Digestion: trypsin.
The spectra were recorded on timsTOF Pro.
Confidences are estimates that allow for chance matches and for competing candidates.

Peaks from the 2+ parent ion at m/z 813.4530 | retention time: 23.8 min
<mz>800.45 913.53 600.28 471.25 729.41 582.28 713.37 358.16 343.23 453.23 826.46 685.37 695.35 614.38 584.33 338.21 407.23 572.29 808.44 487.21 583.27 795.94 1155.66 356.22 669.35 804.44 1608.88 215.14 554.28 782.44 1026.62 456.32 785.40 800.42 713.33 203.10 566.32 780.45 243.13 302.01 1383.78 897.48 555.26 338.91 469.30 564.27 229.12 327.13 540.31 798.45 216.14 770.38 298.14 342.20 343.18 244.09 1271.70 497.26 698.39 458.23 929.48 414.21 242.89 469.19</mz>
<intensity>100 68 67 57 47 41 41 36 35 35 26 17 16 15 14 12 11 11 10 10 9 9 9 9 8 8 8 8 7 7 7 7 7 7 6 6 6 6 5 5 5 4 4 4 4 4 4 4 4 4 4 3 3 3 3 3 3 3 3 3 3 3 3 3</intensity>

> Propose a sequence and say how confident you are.
1. EILDELIADGTLPVK | confident, 99%

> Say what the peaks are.
a(2) 215.14
internal LD 229.12
b(2) 243.13
internal ADG 244.09
b(3)-H2O 338.21
y(3) 343.23
b(3) 356.22
internal LDE 358.16
b(4)-H2O 453.23
y(4) 456.32
b(4) 471.25
a(5) 572.29
b(5)-H2O 582.28
b(5) 600.28
y(6) 614.38
a(6) 685.37
b(6)-H2O 695.35
b(6) 713.37
y(7) 729.41
y(8)-H2O 782.44
y(8) 800.45
p-H2O++ 804.44
b(7)-H2O 808.44
b(7) 826.46
b(8) 897.48
y(9) 913.53
y(10) 1026.62
y(11) 1155.66
y(13) 1383.78

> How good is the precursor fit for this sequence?
Calc. m/z 813.4535, error -0.6 ppm.

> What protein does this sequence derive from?
Chromo domain-containing protein 1 (CHD1, P32657), residues 1030 to 1044.